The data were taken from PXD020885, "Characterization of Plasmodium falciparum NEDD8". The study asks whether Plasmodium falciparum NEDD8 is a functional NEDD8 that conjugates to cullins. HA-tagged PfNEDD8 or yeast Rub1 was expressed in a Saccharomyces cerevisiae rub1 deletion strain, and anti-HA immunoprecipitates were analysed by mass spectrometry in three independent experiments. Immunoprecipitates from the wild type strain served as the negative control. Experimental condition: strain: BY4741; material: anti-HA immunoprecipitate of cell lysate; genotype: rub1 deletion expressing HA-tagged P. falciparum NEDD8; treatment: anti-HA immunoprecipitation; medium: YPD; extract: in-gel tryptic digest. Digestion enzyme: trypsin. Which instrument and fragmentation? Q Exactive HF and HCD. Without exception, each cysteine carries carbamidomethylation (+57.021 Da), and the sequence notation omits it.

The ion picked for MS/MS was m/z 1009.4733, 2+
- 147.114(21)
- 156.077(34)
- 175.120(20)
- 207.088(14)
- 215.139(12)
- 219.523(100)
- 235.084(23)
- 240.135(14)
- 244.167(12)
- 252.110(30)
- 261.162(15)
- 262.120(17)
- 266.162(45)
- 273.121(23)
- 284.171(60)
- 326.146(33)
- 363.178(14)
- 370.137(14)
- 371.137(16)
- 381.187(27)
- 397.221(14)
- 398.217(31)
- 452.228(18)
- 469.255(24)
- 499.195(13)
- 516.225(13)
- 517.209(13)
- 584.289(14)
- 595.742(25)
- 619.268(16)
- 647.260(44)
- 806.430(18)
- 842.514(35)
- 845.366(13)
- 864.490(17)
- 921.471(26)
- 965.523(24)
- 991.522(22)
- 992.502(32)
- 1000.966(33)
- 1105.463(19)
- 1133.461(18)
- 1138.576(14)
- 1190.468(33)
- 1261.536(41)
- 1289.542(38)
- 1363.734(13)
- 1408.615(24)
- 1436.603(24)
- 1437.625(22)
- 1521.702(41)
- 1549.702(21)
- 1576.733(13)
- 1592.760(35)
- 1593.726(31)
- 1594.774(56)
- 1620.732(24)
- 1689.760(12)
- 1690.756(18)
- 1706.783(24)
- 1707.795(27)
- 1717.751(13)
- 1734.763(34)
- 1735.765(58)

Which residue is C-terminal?
It is lysine (K).

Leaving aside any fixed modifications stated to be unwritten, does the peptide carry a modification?
Nope.

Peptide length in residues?
18 residues in total.

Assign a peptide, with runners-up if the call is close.
RECSNPTCGAGVFLANHK
Conf.: confident
Not ruled out: none

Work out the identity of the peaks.
147.114: y1, 284.171: y2, 398.217: y3, 469.255: y4, 647.260: b5, 845.366: b7, 1133.461: b10, 1190.468: b11, 595.742: b11^2, 1289.542: b12, 1436.603: b13, 1549.702: b14, 1620.732: b15, 1734.763: b16, 266.162: y2-H2O, 381.187: y3-NH3, 452.228: y4-NH3, 1717.751: b16-NH3, 619.268: a5, 1105.463: a10, 1408.615: a13, 1521.702: a14, 1706.783: a16, 1000.966: parent-NH3^2, 1707.795: a16 13C, 1735.765: b16 13C

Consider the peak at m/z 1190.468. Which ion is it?
m/z: 1190.468 | Ion: b11 | Description: the first 11 residues (RECSNPTCGAG), charge 1+